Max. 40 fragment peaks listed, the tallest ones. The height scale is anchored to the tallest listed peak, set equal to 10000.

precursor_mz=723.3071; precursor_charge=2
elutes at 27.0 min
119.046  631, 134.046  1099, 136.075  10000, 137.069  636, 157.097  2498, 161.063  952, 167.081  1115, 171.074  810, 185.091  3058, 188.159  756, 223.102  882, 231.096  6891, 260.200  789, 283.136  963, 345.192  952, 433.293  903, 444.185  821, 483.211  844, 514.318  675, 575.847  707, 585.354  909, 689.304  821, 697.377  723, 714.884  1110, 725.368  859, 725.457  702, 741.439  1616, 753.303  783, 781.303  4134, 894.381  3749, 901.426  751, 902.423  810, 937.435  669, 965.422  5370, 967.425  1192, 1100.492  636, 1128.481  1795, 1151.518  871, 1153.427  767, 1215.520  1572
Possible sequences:
  (tmt)-DC(cam)M(ox)ELAYSPD: 99%
Modified residues: a TMT 6/10/11-plex tag on the N-terminus, carbamidomethylation on C2 and oxidation on M3
Chemical formula: C57[13C]4H93N12[15N]O23S2
Monoisotopic mass: 1444.6053 Da
Share of listed intensity explained: 70%
Bonds covered: 7 of 9
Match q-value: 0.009
Order not shown by the fragments: C2-E4
Interpreted peaks: 134.05 is y_1 +D, 231.10 is y_2 +P, 345.19 is b_1 +(tmt)-D, 781.30 is b_4 +C(cam)M(ox)E, 894.38 is b_5 +L, 965.42 is b_6 +A, 1128.48 is b_7 +Y, 1215.52 is b_8 +S, 901.43 is b_6-CH4SO, 1151.52 is b_8-CH4SO, 753.30 is a_4, 1100.49 is a_7, 157.10 is internal-SP-CO, 167.08 is internal-SP-H2O, 185.09 is internal-SP, 136.08 is imm(Y), 902.42 is b_6-CH4SO 13C

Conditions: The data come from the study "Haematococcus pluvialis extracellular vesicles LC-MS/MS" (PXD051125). The study profiles the proteins of extracellular vesicles isolated from the culture medium of the microalga Haematococcus pluvialis at three growth stages (green vegetative motile, green nonmotile, red nonmotile cyst), grown under high light and sodium acetate stress. Two biological replicates per stage were TMT-labelled, pooled, and fractionated by HPLC before LC-MS/MS. Recorded for this sample: organism: Haematococcus pluvialis; material: extracellular vesicles from culture medium; treatment: high light (350 µmol/m2/s) and sodium acetate (45 mM) stress; extract: exosome protein extraction kit, tryptic peptides; method: TMT labelling, HPLC fractionation, LC-MS/MS. The protease used was trypsin.